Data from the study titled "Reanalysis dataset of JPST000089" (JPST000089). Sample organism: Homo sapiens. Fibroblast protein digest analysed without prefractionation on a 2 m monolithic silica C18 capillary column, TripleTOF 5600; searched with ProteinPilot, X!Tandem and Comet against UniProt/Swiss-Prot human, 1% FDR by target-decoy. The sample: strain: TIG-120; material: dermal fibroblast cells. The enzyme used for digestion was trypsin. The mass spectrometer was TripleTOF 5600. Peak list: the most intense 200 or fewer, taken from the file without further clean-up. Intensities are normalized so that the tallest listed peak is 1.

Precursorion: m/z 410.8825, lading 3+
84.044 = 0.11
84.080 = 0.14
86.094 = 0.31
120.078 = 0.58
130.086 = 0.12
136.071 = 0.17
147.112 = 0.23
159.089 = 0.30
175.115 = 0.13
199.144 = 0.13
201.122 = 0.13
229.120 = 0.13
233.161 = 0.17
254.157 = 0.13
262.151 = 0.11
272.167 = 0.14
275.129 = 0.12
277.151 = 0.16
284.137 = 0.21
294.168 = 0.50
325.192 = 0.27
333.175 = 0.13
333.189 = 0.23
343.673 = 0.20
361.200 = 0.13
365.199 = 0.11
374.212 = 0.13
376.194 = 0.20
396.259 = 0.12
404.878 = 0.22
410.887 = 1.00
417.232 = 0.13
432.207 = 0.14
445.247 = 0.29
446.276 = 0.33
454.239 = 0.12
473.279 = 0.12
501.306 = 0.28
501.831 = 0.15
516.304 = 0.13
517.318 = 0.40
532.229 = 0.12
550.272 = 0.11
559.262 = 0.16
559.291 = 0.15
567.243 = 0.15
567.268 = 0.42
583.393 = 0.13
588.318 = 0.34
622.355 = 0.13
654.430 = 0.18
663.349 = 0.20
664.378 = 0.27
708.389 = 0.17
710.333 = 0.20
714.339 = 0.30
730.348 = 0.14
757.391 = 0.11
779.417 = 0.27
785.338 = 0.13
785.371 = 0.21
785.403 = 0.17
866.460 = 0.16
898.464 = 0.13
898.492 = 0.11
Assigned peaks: 147.112 is y1, 333.189 is y2, 446.276 is y3, 517.318 is y4, 664.378 is y5, 779.417 is y6, 294.168 is b2, 365.199 is b3, 567.268 is b5, 284.137 is b5++, 714.339 is b6, 785.371 is b7, 898.464 is b8, 130.086 is y1-NH3, 275.129 is b5-H2O++, 404.878 is precursor-H2O+++, 410.887 is precursor+++, 84.080 is Imm-K-NH3, 86.094 is Imm-L/I, 120.078 is Imm-F, 159.089 is Imm-W
Top hit: RHASDFALWK
Certainty: 99%
Molecular formula: C57H83N17O14
Calculated mass: 1229.6305 Da
Precursor mass error: -4.0 ppm
Explained intensity: 48%
Bonds covered: 8 of 9
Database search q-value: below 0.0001
Measured neutral mass: 1229.626 Da